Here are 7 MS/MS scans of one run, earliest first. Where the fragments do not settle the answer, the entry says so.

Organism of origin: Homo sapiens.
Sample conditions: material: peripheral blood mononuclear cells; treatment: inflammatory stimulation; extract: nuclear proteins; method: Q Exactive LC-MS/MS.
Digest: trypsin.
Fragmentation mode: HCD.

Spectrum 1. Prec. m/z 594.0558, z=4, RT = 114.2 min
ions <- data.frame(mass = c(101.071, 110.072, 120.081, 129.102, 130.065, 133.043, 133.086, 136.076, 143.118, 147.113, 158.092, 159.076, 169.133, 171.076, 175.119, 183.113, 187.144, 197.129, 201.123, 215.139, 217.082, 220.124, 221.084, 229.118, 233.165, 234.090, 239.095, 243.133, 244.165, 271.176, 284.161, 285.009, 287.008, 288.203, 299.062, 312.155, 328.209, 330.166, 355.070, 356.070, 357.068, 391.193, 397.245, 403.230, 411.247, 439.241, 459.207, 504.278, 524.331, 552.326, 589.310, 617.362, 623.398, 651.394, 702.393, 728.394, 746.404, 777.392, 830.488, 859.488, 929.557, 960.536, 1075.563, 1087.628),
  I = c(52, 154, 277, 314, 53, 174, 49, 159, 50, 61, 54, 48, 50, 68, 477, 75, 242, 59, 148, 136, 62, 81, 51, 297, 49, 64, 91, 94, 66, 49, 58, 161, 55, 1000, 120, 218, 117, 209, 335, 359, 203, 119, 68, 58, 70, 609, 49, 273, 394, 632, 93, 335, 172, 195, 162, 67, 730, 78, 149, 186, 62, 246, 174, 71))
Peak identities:
175.119,y1
288.203,y2
403.230,y3
589.310,y4
702.393,y5
830.488,y6
929.557,y7
1087.628,y9
439.241,b4
220.124,b4++
552.326,b5
651.394,b6
158.092,y1-NH3
271.176,y2-NH3
411.247,a4
524.331,a5
623.398,a6
101.071,imm. Q
133.043,imm. C(cam)
Rank 1: RGPQLVC[Carbamidomethyl]TGSDDGTVKLWDIR (99%)
Cleavages seen: 11 of 20
Source protein: U5 small nuclear ribonucleoprotein 40 kDa protein (SNRNP40, Q96DI7)
Protein positions: 162-182

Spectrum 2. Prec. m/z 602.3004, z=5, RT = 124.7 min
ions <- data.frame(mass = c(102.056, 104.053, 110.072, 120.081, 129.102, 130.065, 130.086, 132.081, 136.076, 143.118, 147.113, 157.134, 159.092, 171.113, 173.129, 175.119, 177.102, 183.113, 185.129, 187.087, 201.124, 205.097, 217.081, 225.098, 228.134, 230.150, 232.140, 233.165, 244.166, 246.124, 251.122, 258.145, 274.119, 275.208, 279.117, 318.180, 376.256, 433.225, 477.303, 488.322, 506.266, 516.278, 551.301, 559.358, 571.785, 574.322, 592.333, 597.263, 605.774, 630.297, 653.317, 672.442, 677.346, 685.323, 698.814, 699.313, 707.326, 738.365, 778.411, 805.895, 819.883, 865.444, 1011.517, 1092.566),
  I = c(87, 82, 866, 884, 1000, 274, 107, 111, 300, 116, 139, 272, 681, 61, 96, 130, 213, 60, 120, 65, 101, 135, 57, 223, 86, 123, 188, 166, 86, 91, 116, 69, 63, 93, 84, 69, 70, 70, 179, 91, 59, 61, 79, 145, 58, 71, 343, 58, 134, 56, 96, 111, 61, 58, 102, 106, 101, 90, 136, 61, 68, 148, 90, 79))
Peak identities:
147.113,y1
275.208,y2
376.256,y3
477.303,y4
592.333,y5
778.411,y6
865.444,y7
433.225,y7++
1092.566,y10
225.098,b2
597.263,b6
605.774,b11++
698.814,b12++
129.102,y1-H2O
130.086,y1-NH3
230.150,y4-H2O++
574.322,y5-H2O
143.118,int. IG-CO
171.113,int. IG
173.129,int. LS-CO
183.113,int. LS-H2O
201.124,int. LS
217.081,int. SE
228.134,int. IGG
246.124,int. SW-CO
251.122,int. MF-CO
258.145,int. GLS
274.119,int. SW
279.117,int. MF
318.180,int. FIG
102.056,imm. E
104.053,imm. M
110.072,imm. H
120.081,imm. F
159.092,imm. W
699.313,b12++ iso1
Rank 1: HSEAATAQREEWKMFIGGLSWDTTKK (90%)
Cleavages seen: 12 of 25
Source protein: Heterogeneous nuclear ribonucleoprotein D0 (HNRNPD, Q14103)
Protein positions: 86-111

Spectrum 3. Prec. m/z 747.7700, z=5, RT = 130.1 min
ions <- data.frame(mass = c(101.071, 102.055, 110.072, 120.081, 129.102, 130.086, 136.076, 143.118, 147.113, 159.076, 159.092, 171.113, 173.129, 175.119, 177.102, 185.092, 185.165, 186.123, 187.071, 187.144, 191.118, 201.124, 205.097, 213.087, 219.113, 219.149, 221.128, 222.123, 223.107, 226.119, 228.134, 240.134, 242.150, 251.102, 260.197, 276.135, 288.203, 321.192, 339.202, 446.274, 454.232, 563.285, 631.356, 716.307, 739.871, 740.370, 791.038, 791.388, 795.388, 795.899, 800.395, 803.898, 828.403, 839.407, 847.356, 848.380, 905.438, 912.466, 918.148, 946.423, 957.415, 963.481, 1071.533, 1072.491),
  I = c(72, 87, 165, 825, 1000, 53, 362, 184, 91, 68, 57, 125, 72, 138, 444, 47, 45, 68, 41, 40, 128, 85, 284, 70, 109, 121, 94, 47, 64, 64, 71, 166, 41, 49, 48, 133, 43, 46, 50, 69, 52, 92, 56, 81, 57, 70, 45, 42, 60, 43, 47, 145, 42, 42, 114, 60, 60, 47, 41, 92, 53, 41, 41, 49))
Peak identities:
147.113,y1
957.415,y8
800.395,y13++
963.481,y16++
1071.533,y27+++
205.097,b2
276.135,b3
848.380,b15++
129.102,y1-H2O
130.086,y1-NH3
791.388,y13-H2O++
905.438,y15-NH3++
177.102,a2
101.071,imm. Q
102.055,imm. E
110.072,imm. H
120.081,imm. F
136.076,imm. Y
Rank 1: GFAFVTFDDHDTVDKIVVQKYHTINGHNC[Carbamidomethyl]EVK picked at isotope +1 (90%)
Cleavages seen: 8 of 31
Source protein: Heterogeneous nuclear ribonucleoprotein A3 (HNRNPA3, P51991)
Protein positions: 168-199

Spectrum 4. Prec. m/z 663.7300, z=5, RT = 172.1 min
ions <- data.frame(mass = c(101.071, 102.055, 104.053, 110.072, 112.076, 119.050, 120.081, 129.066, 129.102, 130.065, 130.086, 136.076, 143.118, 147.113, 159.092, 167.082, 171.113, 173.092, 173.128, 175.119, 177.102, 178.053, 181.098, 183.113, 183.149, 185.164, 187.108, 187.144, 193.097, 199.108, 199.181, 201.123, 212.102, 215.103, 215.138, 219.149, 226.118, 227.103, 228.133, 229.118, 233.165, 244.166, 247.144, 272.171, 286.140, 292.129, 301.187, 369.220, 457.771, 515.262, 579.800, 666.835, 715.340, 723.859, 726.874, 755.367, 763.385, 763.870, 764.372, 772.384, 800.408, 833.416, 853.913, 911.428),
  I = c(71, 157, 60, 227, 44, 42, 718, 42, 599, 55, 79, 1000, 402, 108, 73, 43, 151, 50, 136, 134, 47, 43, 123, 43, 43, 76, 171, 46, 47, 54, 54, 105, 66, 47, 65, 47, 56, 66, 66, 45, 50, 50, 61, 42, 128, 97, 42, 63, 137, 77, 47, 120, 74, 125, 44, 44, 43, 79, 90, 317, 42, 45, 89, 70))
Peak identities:
175.119,y1
457.771,y7++
579.800,y9++
666.835,y11++
723.859,y12++
772.384,y13++
515.262,y13+++
853.913,y14++
911.428,y15++
171.113,b2
286.140,b3
715.340,y12-NH3++
763.385,y13-H2O++
763.870,y13-NH3++
143.118,a2
187.108,int. DV-CO
201.123,int. LD-CO
212.102,int. PN
215.103,int. DV
219.149,int. FV-CO
228.133,int. IN
229.118,int. LD
247.144,int. FV
102.055,imm. E
110.072,imm. H
120.081,imm. F
136.076,imm. Y
764.372,y13-NH3++ iso1
Rank 1: GLDVEDVKFVINYDYPNSSEDYIHRIGR picked at isotope +1 (90%)
Cleavages seen: 10 of 27
Source protein: Probable ATP-dependent RNA helicase DDX5 (DDX5, P17844)
Protein positions: 404-431

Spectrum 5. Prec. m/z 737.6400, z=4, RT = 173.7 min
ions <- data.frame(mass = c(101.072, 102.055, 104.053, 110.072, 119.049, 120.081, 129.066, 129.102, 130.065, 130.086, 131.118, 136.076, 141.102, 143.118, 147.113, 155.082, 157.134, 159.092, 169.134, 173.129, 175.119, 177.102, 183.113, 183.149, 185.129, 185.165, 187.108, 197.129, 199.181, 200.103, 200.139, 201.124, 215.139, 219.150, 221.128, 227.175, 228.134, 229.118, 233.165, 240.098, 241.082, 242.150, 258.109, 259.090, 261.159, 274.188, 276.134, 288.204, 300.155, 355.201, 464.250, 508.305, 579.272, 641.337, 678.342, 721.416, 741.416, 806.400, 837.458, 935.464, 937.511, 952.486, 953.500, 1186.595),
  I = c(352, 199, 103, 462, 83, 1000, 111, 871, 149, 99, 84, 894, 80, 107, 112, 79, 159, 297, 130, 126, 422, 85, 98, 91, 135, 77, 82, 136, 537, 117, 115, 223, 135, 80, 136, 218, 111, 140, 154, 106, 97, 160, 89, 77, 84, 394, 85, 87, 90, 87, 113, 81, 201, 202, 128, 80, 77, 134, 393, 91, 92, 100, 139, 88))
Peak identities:
147.113,y1
641.337,y6
837.458,y8
952.486,y9
1186.595,y11
227.175,b2
129.102,y1-H2O
130.086,y1-NH3
200.139,y2-H2O
201.124,y2-NH3
935.464,y9-NH3
199.181,a2
101.072,imm. Q
110.072,imm. H
120.081,imm. F
136.076,imm. Y
Rank 1: IITFTKN[Deamidated]NQFQALLQYADPVSAQHAK (15%) / IITFTKNN[Deamidated]QFQALLQYADPVSAQHAK (15%) / IITFTKNNQFQ[Deamidated]ALLQYADPVSAQHAK (10%) / IITFTKNNQ[Deamidated]FQALLQYADPVSAQHAK (10%) / other (50%)

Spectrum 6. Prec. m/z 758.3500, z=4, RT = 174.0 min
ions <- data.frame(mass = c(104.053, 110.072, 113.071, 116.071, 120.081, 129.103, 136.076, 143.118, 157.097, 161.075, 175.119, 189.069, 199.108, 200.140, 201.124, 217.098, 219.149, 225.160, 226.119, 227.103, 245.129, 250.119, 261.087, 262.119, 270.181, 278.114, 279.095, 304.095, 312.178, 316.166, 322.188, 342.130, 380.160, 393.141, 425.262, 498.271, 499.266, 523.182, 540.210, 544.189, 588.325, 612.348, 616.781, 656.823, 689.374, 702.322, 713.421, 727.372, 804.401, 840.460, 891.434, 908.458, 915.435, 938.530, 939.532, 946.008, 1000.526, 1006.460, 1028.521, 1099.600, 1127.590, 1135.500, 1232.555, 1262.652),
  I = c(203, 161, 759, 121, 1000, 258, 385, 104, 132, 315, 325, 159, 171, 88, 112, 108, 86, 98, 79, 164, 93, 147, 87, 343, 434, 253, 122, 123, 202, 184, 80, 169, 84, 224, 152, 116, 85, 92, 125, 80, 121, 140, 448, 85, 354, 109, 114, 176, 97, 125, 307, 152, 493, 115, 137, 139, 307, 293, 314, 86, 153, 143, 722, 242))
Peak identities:
175.119,y1
312.178,y2
425.262,y3
588.325,y4
689.374,y5
804.401,y6
891.434,y7
1006.460,y8
1135.500,y9
1232.555,y10
616.781,y10++
189.069,b2
304.095,b3
702.322,b6
915.435,b8
1028.521,b9
1127.590,b10
161.075,a2
1000.526,a9
1099.600,a10
199.108,int. PE-CO
227.103,int. PE
250.119,int. NY-CO
262.119,int. FN
278.114,int. NY
342.130,int. PED
393.141,int. NYD
499.266,int. ERVN
540.210,int. FNYD
544.189,int. PEDSD
104.053,imm. M
110.072,imm. H
120.081,imm. F
136.076,imm. Y
Rank 1: GMDIERVNIVFNYDMPEDSDTYLHR picked at isotope +1 (90%)
Cleavages seen: 16 of 24
Source protein: ATP-dependent RNA helicase DDX39A (DDX39A, O00148)
Protein positions: 349-373

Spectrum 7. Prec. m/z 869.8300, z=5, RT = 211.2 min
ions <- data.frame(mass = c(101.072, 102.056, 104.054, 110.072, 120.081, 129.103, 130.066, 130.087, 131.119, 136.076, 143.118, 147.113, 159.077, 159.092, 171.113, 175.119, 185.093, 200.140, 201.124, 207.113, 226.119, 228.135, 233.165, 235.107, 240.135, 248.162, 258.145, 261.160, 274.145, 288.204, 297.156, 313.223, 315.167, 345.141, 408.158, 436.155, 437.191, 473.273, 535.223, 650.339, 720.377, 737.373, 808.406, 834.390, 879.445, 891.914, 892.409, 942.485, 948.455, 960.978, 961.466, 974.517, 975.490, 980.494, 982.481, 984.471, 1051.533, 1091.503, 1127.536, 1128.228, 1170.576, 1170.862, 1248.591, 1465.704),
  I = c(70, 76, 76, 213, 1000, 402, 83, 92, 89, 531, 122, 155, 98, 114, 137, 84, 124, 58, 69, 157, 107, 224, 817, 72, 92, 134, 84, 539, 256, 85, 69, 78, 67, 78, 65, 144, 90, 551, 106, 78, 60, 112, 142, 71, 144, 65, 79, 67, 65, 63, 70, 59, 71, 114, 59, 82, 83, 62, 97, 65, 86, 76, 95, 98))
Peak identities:
147.113,y1
248.162,y2
473.273,y4
261.160,b2
808.406,b21+++
129.103,y1-H2O
130.087,y1-NH3
228.135,y4-H2O++
233.165,a2
143.118,int. IG-CO
159.077,int. GT
171.113,int. IG
201.124,int. LS
207.113,int. SF-CO
226.119,int. PQ
235.107,int. SF
240.135,int. EK-H2O
258.145,int. EK
315.167,int. GGLS
101.072,imm. Q
102.056,imm. E
104.054,imm. M
110.072,imm. H
120.081,imm. F
159.092,imm. W
Rank 1: LFIGGLSFETTDDSLREHFEKWGTLTDC[Carbamidomethyl]VVM[Oxidation]RDPQTK (60%) / other (40%)